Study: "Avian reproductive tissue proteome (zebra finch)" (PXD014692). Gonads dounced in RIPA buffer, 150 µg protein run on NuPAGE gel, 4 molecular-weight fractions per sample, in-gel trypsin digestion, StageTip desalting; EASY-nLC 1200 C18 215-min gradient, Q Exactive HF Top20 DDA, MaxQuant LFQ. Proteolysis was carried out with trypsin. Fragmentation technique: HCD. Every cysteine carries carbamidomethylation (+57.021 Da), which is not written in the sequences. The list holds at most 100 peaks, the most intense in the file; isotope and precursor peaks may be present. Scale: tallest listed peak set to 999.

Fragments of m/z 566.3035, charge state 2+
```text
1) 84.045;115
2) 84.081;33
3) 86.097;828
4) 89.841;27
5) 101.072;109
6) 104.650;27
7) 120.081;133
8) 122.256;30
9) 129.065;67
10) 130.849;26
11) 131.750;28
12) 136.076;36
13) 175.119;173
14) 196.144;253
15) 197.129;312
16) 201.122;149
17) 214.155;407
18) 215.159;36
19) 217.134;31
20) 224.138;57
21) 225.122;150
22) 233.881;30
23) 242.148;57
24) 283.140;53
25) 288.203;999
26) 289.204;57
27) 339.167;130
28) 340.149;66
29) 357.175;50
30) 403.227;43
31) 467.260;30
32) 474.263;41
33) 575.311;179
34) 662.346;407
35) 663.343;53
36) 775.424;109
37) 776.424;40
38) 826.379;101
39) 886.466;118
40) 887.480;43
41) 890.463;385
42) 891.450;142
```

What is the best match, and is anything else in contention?
QIDLSTADLR
Posterior probability: 99%

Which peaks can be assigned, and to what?
84.045  imm(Q-NH3)
86.097  imm(L/I)
101.072  a_1
175.119  y_1
201.122  int LS
214.155  a_2
215.159  a_2 isotope
224.138  b_2-H2O
225.122  b_2-NH3
242.148  b_2
288.203  y_2
289.204  y_2 isotope
339.167  b_3-H2O
340.149  b_3-NH3
357.175  b_3
403.227  y_3
474.263  y_4
575.311  y_5
662.346  y_6
663.343  y_6 isotope
775.424  y_7
776.424  y_7 isotope
826.379  b_8-H2O
890.463  y_8

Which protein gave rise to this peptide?
Putative arginine-rich mutated in early stage tumors (B5FZV2), residues 122 to 131 (other genes whose proteins hold it: 2).

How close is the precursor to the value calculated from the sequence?
From the calculated m/z, 566.3039, an error of -0.6 ppm follows.

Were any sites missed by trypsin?
No missed sites.

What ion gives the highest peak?
The m/z 288.203 peak is y_2, meaning the last 2 residues (LR), charge 1+.